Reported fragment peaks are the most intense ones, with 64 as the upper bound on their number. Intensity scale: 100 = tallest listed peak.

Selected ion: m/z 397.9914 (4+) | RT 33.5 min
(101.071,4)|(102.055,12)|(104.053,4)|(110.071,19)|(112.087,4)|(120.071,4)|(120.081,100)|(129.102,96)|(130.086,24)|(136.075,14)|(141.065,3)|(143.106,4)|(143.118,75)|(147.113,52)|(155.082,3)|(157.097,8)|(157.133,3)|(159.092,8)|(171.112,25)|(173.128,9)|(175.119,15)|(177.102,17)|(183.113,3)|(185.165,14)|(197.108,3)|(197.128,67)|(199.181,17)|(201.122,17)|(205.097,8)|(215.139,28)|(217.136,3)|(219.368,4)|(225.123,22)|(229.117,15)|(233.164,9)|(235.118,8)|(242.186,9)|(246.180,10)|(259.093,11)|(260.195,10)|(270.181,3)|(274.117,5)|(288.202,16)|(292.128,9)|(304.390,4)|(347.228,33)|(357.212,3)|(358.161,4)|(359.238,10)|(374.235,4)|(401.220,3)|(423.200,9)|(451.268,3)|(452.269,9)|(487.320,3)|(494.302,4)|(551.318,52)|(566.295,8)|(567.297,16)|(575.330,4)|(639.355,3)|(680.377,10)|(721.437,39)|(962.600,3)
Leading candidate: VGLVEELKPHLQVK
Conf.: 70%
Other possibilities: VGLVEELKPHIQVK (30%)
The sequence fits with Ile and with Leu.
Precursor neutral mass: 1587.936 Da
What each peak is for the leading candidate:
- y1, 147.113
- y2, 246.180
- y3, 374.235
- y4, 487.320
- y6, 721.437
- y8, 962.600
- b2, 157.097
- b3, 270.181
- y1-NH3, 130.086
- y3-NH3, 357.212
- a2, 129.102
- a3, 242.186
- VEE internal, 358.161
- PHLQV internal, 575.330
- Q immonium, 101.071
- E immonium, 102.055
- H immonium, 110.071

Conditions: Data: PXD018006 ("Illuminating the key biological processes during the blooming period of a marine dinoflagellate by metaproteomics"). Material from Prorocentrum donghaiense was analysed. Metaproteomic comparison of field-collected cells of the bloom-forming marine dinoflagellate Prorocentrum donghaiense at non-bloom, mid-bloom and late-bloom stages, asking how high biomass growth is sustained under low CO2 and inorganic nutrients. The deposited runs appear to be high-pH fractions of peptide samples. Experimental condition: material: cells (field phytoplankton); setting: coastal sea, dinoflagellate bloom area; extract: tryptic peptides, high-pH reversed-phase fraction. Proteins were subjected to digestion with trypsin. MS2 spectra: HCD, acquired on Q Exactive HF.